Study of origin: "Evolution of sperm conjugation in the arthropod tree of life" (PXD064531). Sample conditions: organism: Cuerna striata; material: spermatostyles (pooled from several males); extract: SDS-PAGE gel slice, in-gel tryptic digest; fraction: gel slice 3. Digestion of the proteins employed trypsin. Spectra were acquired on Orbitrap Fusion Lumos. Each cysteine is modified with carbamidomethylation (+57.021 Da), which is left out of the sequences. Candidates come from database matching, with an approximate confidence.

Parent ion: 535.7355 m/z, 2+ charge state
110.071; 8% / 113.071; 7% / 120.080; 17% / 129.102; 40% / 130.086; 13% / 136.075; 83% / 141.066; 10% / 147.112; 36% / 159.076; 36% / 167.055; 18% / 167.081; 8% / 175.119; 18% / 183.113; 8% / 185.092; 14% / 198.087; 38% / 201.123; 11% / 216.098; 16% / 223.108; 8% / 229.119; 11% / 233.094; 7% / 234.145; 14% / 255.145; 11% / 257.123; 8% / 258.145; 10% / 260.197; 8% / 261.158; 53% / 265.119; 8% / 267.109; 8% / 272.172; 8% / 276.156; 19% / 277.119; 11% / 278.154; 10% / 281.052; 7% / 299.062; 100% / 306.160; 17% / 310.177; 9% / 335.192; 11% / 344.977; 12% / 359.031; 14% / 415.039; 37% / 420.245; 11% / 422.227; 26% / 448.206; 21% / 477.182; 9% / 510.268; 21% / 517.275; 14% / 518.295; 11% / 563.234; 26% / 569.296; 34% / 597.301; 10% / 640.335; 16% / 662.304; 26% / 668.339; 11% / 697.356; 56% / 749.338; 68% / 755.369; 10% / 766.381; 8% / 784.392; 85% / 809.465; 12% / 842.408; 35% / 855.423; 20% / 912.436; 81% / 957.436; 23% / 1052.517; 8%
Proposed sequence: SAYSVDGDEK
Confidence: high
Mass error: +0.1 ppm
Cleavages seen: 7 of 9
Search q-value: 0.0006
Order not shown by the fragments: S1-A2, G7-D8
Peak assignments:
* 136.075 = imm(Y)
* 749.338 = y7
* 129.102 = y1-H2O
* 159.076 = b2
* 147.112 = y1
* 662.304 = y6
* 563.234 = y5
* 448.206 = y4
* 276.156 = y2
* 130.086 = y1-NH3
* 141.066 = b2-H2O
* 258.145 = y2-H2O